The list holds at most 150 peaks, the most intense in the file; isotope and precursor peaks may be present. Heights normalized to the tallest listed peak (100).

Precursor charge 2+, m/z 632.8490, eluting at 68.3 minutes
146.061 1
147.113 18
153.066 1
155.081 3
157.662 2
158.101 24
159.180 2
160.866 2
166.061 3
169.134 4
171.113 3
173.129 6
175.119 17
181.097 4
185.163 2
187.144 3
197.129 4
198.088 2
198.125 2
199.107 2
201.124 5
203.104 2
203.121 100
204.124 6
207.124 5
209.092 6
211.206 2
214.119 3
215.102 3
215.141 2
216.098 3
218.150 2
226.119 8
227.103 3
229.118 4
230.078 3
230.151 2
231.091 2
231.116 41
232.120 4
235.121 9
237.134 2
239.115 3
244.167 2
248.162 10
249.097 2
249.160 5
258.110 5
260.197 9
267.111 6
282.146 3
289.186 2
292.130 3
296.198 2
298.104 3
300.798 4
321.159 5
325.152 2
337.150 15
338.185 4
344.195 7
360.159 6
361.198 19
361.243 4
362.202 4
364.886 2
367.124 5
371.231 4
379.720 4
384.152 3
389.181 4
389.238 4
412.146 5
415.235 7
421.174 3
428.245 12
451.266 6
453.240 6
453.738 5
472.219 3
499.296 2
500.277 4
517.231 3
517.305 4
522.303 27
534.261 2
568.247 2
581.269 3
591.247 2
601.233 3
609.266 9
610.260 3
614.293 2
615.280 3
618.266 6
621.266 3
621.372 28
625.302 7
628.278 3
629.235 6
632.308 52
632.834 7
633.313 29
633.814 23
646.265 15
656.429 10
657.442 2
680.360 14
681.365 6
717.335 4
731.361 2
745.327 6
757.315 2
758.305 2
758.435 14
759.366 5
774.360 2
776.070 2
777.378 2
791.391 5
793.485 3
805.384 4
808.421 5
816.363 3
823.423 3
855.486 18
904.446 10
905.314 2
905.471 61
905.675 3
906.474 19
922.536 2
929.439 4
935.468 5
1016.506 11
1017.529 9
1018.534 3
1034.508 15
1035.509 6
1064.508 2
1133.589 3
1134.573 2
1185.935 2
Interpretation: (+27.99)-VSQEHPVVLTK, 30%; alternatively VS(+27.99)QEHPVVLTK, 10%; alternatively none of these, 60%
Too few site-determining ions to place the modification firmly.
Precursor neutral mass: 1263.683 Da
Interpreted peaks for the leading candidate:
147.113,y1
248.162,y2
361.243,y3
656.429,y6
793.485,y7
922.536,y8
215.102,b2
609.266,b5
805.384,b7
904.446,b8
1017.529,b9
230.151,y2-H2O
325.152,b3-H2O
591.247,b5-H2O
581.269,a5
1018.534,b9 iso1

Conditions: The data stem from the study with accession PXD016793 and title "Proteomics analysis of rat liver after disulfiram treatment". This one is from Rattus norvegicus. Conditions of this sample: strain: Sprague-Dawley; material: liver; treatment: disulfiram; dose: 100 mg/kg body weight; medium: standard diet; time: 12 weeks. The protease used was trypsin. Instrument and fragmentation method: Q Exactive, HCD.